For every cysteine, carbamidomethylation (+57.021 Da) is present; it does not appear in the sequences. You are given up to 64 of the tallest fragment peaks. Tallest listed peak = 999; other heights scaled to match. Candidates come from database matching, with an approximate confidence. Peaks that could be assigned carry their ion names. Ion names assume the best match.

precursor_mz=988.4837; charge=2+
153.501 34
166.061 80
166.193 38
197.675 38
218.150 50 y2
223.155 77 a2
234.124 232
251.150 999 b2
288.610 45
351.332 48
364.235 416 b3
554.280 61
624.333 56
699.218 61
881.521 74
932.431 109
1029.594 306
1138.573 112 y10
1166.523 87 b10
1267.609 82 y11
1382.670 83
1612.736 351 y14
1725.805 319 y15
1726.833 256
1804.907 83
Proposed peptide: LHITEDEAQEYSTQLAK (good)
Mods: none | Error: -0.3 ppm | Intensity explained: 61% | Bond coverage: 6 of 16 | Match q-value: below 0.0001 | Measured neutral mass: 1974.953 Da

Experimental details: The sample: organism: Bdellovibrio bacteriovorus; material: cells; extract: whole cell extract; method: Q Exactive, HCD, 120 min gradient. Enzymatic digestion was performed using trypsin. The method of fragmentation was HCD.